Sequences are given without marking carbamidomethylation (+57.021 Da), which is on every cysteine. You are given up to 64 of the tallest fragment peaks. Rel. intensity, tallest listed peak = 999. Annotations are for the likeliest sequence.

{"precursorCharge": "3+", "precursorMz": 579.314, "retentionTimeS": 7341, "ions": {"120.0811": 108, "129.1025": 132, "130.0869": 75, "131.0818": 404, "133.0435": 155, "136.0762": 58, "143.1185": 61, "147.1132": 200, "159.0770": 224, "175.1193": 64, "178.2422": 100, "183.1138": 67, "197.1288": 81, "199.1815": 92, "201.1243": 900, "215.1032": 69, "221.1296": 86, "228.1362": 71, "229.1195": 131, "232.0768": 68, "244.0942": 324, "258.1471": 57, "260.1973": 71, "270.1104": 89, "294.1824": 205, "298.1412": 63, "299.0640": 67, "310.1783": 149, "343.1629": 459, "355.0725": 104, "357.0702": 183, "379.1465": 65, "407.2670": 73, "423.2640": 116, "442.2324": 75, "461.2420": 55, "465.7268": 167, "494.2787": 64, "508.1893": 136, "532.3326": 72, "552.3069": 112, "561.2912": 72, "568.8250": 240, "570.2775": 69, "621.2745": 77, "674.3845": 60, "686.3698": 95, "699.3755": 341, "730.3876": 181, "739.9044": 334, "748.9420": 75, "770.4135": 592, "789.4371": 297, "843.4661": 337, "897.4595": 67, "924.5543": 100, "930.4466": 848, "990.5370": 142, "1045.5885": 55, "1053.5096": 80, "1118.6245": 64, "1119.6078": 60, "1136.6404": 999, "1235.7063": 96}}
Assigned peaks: 147.1132 is y_1 | 294.1824 is y_2 | 407.2670 is y_3 | 924.5543 is y_7 | 1136.6404 is y_9 | 568.8250 is y_9^2 | 1235.7063 is y_10 | 739.9044 is y_12^2 | 789.4371 is y_13^2 | 159.0770 is b_2 | 258.1471 is b_3 | 129.1025 is y_1-H2O | 130.0869 is y_1-NH3 | 1118.6245 is y_9-H2O | 1119.6078 is y_9-NH3 | 131.0818 is a_2 | 343.1629 is internal VDQ | 442.2324 is internal VDQV | 120.0811 is imm(F)
Top candidate: SAVDQVPDKEFLIFK (prob. 99%)
Calculated mass: 1734.9192 Da | Explained intensity: 38% | Cleavages seen: 8 of 14 | Taxon: Caenorhabditis elegans | Neutral mass: 1734.920 Da

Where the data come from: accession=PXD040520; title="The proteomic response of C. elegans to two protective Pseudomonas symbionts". The sample comes from Caenorhabditis elegans. About 1,500 worms per replicate were lysed with SDS/guanidinium buffer, sonicated with glass beads, reduced, alkylated and digested by SP3. Label-free DDA HCD nanoLC-MS/MS used a 2 h gradient on a 50 cm C18 column with an Orbitrap Fusion Lumos. Conditions of this sample: material: whole body; genotype: wild type; treatment: Pseudomonas lurida MYb11; time: 12 h post L4 (young adult); medium: peptone-free medium plates. Digestion of the proteins employed trypsin. Instrument: Orbitrap Fusion Lumos (fragmentation by HCD).